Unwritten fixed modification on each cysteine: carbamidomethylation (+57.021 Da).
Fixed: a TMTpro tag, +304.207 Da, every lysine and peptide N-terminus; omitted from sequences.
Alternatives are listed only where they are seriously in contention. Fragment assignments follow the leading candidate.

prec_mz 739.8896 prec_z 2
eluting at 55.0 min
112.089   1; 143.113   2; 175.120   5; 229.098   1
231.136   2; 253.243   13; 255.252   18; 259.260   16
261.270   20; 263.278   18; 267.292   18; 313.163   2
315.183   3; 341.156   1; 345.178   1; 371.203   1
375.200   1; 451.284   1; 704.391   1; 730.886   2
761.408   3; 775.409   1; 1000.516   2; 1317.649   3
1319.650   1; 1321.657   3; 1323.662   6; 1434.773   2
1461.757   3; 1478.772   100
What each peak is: 175.120: y1; 761.408: b5; 1000.516: y9; 730.886: parent-H2O(2+); 375.200: y3; 112.089: R-NH3 immonium; 451.284: a2; 704.391: b4; 775.409: y7
Assignment: SSPQGLTEAER (prob. 0.90)
Mods: only the fixed ones
Elemental formula: C55[13C]7H104N16[15N]2O23
Calculated mass: 1477.7697 Da
Error: -3.4 ppm
Bond coverage: 5 of 10
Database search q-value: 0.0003
Order not shown by the fragments: S1-S2, P3-Q4, L6-E8, A9-E10

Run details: In terms of species, the sample is from Cricetulus griseus. Sample details: run type: fraction series; strain: CHO-K1 GS; material: cells; extract: tryptic peptides, high pH reversed-phase fraction; fraction: fraction 1. The proteins underwent trypsin digestion. The instrument was timsTOF Pro.